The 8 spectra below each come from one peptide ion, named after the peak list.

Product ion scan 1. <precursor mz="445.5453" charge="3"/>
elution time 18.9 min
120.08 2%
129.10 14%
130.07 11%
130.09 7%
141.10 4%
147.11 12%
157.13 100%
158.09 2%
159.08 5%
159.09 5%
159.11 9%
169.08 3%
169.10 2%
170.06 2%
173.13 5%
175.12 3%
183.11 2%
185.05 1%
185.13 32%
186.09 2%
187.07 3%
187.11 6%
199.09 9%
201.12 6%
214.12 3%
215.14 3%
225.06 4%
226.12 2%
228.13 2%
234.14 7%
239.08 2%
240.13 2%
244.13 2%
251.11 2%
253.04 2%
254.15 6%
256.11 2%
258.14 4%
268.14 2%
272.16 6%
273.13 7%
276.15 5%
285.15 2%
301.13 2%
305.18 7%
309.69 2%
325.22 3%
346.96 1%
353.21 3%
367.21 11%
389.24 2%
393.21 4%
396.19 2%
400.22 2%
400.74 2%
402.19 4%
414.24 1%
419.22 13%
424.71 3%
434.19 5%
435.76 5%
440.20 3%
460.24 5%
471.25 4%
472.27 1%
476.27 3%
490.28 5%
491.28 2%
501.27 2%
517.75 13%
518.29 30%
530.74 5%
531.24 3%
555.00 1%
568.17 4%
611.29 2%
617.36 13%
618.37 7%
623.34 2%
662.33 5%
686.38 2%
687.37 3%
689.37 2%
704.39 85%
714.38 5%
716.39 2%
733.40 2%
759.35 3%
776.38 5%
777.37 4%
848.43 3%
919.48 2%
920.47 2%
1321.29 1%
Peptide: NWDADDKTIEK 90%
Theoretical neutral mass: 1333.6150 Da
Annotated peaks: 147.11 is y1, 276.15 is y2, 389.24 is y3, 490.28 is y4, 309.69 is y5^2, 733.40 is y6, 367.21 is y6^2, 848.43 is y7, 424.71 is y7^2, 460.24 is y8^2, 517.75 is y9^2, 301.13 is b2, 129.10 is y1-18, 130.09 is y1-17, 258.14 is y2-18, 716.39 is y6-17, 273.13 is a2, 159.09 is imm(W)

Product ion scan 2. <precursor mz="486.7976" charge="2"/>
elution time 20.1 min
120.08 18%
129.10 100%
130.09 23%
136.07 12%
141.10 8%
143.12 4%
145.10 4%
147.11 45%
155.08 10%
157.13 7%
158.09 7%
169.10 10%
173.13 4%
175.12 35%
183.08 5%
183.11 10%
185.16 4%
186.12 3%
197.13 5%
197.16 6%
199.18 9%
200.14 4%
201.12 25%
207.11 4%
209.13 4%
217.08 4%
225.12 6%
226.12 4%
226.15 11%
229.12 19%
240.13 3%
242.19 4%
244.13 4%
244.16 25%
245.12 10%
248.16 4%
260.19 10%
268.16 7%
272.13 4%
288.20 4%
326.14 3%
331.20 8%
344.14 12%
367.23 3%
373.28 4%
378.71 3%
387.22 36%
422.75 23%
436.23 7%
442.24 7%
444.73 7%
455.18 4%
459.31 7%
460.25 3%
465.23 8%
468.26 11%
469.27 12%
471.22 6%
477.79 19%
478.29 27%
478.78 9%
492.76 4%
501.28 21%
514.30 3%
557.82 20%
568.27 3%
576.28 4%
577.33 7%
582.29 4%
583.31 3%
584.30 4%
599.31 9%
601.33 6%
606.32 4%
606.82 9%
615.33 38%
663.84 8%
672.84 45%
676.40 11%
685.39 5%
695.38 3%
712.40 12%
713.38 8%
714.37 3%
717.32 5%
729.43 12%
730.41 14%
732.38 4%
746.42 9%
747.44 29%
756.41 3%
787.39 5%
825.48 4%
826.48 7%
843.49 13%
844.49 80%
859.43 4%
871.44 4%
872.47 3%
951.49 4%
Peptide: KPAVVFSPK 99%
Theoretical neutral mass: 971.5804 Da
Annotated peaks: 147.11 is y1, 244.16 is y2, 331.20 is y3, 577.33 is y5, 676.40 is y6, 747.44 is y7, 844.49 is y8, 422.75 is y8^2, 226.15 is b2, 729.43 is b7, 826.48 is b8, 129.10 is y1-18, 130.09 is y1-17, 460.25 is y4-18, 730.41 is y7-17, 209.13 is b2-17, 712.40 is b7-17, 477.79 is p-18^2, 478.29 is p-17^2, 268.16 is int PAV, 367.23 is int PAVV, 601.33 is int PAVVFS, 120.08 is imm(F)

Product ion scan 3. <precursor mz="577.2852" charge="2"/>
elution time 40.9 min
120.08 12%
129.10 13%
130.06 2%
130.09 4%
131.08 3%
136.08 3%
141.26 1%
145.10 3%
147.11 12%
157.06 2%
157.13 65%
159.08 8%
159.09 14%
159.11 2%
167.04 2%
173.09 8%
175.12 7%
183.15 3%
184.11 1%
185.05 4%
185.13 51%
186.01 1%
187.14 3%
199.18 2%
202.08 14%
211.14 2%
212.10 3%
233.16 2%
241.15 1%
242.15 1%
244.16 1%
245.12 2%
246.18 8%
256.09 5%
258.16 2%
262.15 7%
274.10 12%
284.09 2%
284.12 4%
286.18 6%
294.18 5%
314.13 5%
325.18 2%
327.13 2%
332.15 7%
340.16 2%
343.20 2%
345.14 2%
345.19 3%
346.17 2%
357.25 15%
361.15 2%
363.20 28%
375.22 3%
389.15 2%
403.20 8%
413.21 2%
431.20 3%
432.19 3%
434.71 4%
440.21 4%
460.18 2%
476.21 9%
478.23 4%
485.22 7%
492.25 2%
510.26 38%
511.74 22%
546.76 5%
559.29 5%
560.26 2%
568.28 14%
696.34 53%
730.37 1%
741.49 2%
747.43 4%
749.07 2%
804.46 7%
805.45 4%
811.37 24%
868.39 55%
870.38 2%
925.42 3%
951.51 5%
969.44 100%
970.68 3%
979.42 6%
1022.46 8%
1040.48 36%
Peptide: LATGDWFTSR 99%
Theoretical neutral mass: 1152.5564 Da
Annotated peaks: 175.12 is y1, 262.15 is y2, 363.20 is y3, 510.26 is y4, 696.34 is y5, 811.37 is y6, 868.39 is y7, 969.44 is y8, 485.22 is y8^2, 1040.48 is y9, 185.13 is b2, 286.18 is b3, 343.20 is b4, 245.12 is y2-17, 345.19 is y3-18, 346.17 is y3-17, 492.25 is y4-18, 340.16 is y5-17^2, 1022.46 is y9-18, 511.74 is y9-18^2, 325.18 is b4-18, 440.21 is b5-18, 157.13 is a2, 568.28 is p-18^2, 131.08 is int TG-28, 145.10 is int AT-28, 159.08 is int TG, 173.09 is int AT, 256.09 is int TGD-18, 274.10 is int TGD, 345.14 is int ATGD, 120.08 is imm(F), 159.09 is imm(W)

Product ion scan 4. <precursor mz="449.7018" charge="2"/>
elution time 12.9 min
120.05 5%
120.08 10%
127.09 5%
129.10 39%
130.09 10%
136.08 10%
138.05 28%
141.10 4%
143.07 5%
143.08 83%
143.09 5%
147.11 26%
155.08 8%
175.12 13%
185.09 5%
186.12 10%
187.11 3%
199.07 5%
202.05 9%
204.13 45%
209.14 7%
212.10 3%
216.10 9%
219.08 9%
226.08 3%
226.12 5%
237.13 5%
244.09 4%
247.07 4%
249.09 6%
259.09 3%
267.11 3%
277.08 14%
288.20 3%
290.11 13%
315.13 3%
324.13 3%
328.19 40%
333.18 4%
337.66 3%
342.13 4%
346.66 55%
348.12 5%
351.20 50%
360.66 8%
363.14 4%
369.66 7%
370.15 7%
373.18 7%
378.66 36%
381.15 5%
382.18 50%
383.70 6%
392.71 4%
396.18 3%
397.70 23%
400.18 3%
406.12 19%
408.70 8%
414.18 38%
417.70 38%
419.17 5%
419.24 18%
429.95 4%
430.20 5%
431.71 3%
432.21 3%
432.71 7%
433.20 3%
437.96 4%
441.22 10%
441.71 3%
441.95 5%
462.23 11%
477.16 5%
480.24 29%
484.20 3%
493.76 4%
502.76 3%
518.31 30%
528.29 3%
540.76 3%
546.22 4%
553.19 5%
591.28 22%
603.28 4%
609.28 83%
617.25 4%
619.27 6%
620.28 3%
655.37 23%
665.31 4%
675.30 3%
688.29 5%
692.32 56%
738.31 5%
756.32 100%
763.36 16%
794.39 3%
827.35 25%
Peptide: AAM(ox)EEFGK 99%
Theoretical neutral mass: 897.3902 Da
Annotated peaks: 147.11 is y1, 204.13 is y2, 351.20 is y3, 480.24 is y4, 609.28 is y5, 756.32 is y6, 378.66 is y6^2, 827.35 is y7, 414.18 is y7^2, 143.08 is b2, 290.11 is b3, 129.10 is y1-18, 130.09 is y1-17, 186.12 is y2-18, 187.11 is y2-17, 462.23 is y4-18, 591.28 is y5-18, 692.32 is y6-64, 738.31 is y6-18, 346.66 is y6-64^2, 369.66 is y6-18^2, 763.36 is y7-64, 382.18 is y7-64^2, 226.12 is b3-64, 484.20 is b5-64, 417.70 is p-64^2, 219.08 is int AM(ox), 259.09 is int EE, 277.08 is int M(ox)E, 348.12 is int AM(ox)E, 406.12 is int M(ox)EE, 477.16 is int AM(ox)EE, 553.19 is int M(ox)EEF, 120.08 is imm(F)

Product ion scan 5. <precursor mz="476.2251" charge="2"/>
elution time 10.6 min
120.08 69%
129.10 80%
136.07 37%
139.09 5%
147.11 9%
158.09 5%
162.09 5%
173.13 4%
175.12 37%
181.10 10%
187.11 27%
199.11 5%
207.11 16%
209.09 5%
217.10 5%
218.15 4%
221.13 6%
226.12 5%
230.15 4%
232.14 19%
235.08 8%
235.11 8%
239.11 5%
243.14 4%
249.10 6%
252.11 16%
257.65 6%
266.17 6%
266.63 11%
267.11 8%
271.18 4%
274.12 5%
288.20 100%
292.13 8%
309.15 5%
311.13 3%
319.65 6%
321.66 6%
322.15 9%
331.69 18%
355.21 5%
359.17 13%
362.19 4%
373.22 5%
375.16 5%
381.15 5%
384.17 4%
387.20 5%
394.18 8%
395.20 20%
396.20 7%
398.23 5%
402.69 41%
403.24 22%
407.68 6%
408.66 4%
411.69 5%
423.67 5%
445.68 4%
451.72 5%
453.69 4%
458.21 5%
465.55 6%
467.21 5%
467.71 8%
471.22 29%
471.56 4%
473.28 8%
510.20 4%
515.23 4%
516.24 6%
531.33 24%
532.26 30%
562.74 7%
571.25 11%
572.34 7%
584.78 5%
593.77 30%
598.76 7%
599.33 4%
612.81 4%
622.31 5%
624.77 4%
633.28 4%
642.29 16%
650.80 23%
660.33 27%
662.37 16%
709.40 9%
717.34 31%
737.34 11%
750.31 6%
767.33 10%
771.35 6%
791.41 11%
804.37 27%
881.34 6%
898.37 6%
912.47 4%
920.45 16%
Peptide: FSGQHYGR 99%
Theoretical neutral mass: 950.4359 Da
Annotated peaks: 175.12 is y1, 232.14 is y2, 395.20 is y3, 532.26 is y4, 266.63 is y4^2, 660.33 is y5, 717.34 is y6, 359.17 is y6^2, 804.37 is y7, 402.69 is y7^2, 235.11 is b2, 292.13 is b3, 158.09 is y1-17, 515.23 is y4-17, 322.15 is y5-17^2, 394.18 is y7-17^2, 217.10 is b2-18, 274.12 is b3-18, 207.11 is a2, 467.21 is p-18^2, 467.71 is p-17^2, 120.08 is imm(F), 136.07 is imm(Y)

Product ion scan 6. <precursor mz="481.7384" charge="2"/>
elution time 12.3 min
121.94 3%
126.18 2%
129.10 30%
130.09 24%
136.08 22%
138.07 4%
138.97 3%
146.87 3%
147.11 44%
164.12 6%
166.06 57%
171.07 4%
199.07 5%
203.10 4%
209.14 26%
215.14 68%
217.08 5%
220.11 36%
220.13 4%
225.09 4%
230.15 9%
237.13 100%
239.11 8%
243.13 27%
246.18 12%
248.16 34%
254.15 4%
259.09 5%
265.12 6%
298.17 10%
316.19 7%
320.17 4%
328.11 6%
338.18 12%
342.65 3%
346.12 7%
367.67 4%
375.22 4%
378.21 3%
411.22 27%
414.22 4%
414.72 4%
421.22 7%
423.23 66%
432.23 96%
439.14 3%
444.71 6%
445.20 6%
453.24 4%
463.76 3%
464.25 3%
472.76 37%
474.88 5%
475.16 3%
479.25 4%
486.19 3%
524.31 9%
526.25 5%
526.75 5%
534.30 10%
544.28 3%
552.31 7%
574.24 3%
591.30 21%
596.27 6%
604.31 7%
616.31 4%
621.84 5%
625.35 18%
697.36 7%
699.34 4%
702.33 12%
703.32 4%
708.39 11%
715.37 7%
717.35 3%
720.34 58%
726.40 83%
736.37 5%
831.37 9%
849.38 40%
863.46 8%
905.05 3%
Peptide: LEESEEVK 99%
Theoretical neutral mass: 961.4604 Da
Annotated peaks: 147.11 is y1, 246.18 is y2, 375.22 is y3, 591.30 is y5, 720.34 is y6, 849.38 is y7, 243.13 is b2, 129.10 is y1-18, 130.09 is y1-17, 702.33 is y6-18, 831.37 is y7-18, 215.14 is a2, 328.11 is int EES-18, 346.12 is int EES

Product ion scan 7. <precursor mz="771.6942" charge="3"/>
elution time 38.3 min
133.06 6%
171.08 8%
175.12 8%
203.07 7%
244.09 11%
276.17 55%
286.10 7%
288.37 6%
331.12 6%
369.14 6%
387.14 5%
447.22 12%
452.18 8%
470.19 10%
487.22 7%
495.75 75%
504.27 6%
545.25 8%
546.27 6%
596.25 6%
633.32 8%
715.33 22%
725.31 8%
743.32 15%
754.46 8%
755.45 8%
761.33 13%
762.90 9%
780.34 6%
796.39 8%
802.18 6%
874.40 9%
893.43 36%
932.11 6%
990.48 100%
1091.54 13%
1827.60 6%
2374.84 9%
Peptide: ESSTTSSVISDQTPPYEIDTR 90%
Theoretical neutral mass: 2312.0656 Da
Annotated peaks: 175.12 is y1, 276.17 is y2, 504.27 is y4, 633.32 is y5, 796.39 is y6, 893.43 is y7, 447.22 is y7^2, 990.48 is y8, 495.75 is y8^2, 1091.54 is y9, 546.27 is y9^2, 286.10 is b3-18, 387.14 is b4-18, 761.33 is b8-18, 874.40 is b9-18, 203.07 is int SD, 244.09 is int DQ, 331.12 is int SDQ, 487.22 is int PPYE, 715.33 is int PPYEID

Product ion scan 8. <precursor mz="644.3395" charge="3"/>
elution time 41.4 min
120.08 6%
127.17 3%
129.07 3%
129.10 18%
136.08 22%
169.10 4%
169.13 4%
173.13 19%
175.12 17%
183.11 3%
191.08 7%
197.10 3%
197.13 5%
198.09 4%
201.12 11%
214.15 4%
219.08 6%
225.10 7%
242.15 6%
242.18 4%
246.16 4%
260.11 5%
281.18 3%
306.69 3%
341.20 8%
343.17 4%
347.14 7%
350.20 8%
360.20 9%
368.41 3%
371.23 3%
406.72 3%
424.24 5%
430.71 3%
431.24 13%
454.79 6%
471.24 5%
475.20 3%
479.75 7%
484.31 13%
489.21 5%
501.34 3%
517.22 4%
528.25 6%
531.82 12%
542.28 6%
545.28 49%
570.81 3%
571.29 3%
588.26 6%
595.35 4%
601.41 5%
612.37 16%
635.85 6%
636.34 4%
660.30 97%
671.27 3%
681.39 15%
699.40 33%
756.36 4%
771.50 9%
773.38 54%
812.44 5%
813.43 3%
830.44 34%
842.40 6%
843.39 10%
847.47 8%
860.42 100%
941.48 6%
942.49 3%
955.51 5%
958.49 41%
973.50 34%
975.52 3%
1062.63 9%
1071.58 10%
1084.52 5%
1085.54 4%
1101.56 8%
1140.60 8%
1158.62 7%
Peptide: KLEIQSMQLSLDNANAR 99%
Theoretical neutral mass: 1929.9942 Da
Annotated peaks: 175.12 is y1, 246.16 is y2, 360.20 is y3, 431.24 is y4, 545.28 is y5, 660.30 is y6, 773.38 is y7, 860.42 is y8, 430.71 is y8^2, 973.50 is y9, 1101.56 is y10, 242.18 is b2, 371.23 is b3, 484.31 is b4, 612.37 is b5, 306.69 is b5^2, 699.40 is b6, 350.20 is b6^2, 830.44 is b7, 958.49 is b8, 479.75 is b8^2, 1071.58 is b9, 1158.62 is b10, 343.17 is y3-17, 528.25 is y5-17, 756.36 is y7-17, 842.40 is y8-18, 843.39 is y8-17, 542.28 is y10-18^2, 595.35 is b5-17, 681.39 is b6-18, 341.20 is b6-18^2, 812.44 is b7-18, 406.72 is b7-18^2, 941.48 is b8-17, 471.24 is b8-17^2, 1140.60 is b10-18, 570.81 is b10-18^2, 571.29 is b10-17^2, 173.13 is int LS-28, 183.11 is int LS-18, 191.08 is int SM-28, 201.12 is int LS, 214.15 is int IQ-28, 219.08 is int SM, 242.15 is int IQ, 260.11 is int MQ, 347.14 is int QSM, 475.20 is int QSMQ

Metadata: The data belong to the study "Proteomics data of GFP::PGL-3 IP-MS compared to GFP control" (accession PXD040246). The sample was obtained from Caenorhabditis elegans. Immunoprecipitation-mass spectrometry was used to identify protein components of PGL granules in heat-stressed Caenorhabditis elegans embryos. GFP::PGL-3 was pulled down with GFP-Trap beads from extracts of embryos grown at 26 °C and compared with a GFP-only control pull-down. enzyme=trypsin. Note that the data were acquired on Orbitrap Exploris 480 with HCD fragmentation.